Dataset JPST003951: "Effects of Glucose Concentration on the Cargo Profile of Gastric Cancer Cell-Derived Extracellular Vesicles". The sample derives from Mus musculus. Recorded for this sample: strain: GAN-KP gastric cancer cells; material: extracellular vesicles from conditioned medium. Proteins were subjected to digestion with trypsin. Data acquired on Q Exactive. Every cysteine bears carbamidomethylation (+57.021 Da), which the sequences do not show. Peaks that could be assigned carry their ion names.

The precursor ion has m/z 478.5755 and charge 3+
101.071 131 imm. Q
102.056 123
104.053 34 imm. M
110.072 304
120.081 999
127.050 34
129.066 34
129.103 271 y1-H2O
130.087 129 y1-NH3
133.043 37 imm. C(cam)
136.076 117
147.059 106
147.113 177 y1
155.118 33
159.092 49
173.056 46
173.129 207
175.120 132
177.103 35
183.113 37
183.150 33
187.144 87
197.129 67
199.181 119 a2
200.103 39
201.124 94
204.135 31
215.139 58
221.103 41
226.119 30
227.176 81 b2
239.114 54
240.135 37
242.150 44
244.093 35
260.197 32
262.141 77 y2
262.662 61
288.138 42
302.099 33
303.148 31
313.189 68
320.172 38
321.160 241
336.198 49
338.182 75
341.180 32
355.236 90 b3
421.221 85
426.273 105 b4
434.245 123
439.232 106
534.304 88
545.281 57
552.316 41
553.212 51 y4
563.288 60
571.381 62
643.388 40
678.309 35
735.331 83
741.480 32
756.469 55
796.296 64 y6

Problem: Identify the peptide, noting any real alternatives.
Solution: LLQAIVDQCMDK
ID confidence: secure